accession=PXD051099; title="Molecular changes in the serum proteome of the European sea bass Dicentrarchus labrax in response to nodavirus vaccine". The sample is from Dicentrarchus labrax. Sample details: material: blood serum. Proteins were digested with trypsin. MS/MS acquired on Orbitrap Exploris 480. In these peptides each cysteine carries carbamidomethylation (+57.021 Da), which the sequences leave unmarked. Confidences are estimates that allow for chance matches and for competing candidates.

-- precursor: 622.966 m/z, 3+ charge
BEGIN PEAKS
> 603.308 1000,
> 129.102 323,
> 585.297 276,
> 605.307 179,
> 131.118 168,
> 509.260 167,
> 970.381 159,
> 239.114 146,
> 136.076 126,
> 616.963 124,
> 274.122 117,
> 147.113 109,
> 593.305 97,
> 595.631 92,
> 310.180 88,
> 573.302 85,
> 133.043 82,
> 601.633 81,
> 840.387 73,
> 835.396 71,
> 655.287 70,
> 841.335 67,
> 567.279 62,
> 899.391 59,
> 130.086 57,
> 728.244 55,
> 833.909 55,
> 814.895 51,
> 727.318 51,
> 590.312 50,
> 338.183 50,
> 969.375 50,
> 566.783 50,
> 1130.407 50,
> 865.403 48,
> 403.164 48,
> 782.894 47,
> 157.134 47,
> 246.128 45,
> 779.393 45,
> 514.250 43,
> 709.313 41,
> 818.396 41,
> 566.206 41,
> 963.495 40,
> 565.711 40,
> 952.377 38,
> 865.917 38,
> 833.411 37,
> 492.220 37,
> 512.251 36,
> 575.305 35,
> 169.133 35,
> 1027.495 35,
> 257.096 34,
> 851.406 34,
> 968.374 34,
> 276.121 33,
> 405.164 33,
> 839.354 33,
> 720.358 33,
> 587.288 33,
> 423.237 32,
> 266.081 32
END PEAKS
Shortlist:
1. HTAICSGIKDM[+15.9949]AQQYK (0.99)
PTMs: oxidation on M11
Intensity explained: 33%
Cleavages seen: 8 of 15
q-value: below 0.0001
Source protein: Complement component c3-1 (C3, F8R8R0)
Position in protein: 1632-1647
Organism: Dicentrarchus labrax
Observed mass: 1865.876 Da
Residues whose order the peaks leave open: A3-I4, C5-G7, D10-Q14
Interpreted peaks: y1-H2O = 129.10 | b2 = 239.11 | Y immonium = 136.08 | p-H2O+++ = 616.96 | y1 = 147.11 | y2 = 310.18 | C(cam) immonium = 133.04 | p-CH4SO+++ = 601.63 | b8 = 840.39 | y7-CH4SO = 835.40 | y7 = 899.39 | y1-NH3 = 130.09 | y15-CH4SO++ isotope = 833.91 | y14++ = 814.90 | b7 = 727.32 | y15++ = 865.40 | y14-CH4SO++ = 782.89 | y8++ = 514.25 | b7-H2O = 709.31 | y8-CH4SO = 963.50 | y15-CH4SO++ = 833.41 | y8 = 1027.50 | b4 = 423.24